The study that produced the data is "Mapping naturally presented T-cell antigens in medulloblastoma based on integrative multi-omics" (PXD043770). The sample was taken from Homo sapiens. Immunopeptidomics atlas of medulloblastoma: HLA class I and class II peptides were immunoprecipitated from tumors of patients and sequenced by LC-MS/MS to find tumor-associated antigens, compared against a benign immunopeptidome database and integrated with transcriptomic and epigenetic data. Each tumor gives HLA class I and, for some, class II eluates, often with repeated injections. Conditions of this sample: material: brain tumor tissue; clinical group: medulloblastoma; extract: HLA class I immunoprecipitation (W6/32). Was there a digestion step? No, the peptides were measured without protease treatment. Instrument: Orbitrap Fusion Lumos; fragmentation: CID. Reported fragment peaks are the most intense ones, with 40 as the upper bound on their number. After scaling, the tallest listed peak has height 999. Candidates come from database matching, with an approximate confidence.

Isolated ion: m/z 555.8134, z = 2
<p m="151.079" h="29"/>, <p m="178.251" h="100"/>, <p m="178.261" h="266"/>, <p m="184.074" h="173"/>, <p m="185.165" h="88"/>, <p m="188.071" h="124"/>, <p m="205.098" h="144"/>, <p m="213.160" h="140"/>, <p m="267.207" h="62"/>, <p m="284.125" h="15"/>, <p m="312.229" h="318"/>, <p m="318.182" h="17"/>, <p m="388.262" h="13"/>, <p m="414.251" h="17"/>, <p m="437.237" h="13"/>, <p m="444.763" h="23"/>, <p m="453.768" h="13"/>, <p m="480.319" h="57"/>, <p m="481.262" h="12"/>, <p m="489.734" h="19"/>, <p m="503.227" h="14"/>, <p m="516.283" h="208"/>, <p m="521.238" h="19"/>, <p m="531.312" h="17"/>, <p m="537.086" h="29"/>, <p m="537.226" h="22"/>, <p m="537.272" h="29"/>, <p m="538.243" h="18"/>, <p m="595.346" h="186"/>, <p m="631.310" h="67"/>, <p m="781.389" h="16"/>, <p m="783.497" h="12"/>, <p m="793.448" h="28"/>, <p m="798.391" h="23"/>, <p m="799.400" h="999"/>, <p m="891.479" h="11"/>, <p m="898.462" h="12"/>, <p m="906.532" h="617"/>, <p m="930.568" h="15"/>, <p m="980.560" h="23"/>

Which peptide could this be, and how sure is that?
VIVPADPTLW, 0.99

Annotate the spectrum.
799.400  y7
906.532  b9
312.229  b3
516.283  y4
595.346  b6
205.098  y1
213.160  b2
185.165  a2
631.310  y5
480.319  b5
793.448  b8
318.182  y2
781.389  y7-18
284.125  internal PAD
898.462  y8

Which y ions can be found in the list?
y1, y2, y4, y5, y7 and y8.

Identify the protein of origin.
Friend leukemia integration 1 transcription factor (FLI1, Q01543), residues 124 to 133 (not unique: other genes encoding it, 1).

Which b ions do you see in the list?
b2, b3, b5, b6, b8 and b9.

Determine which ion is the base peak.
m/z 799.400 is identified as y7, representing the last 7 residues (PADPTLW), charge 1+.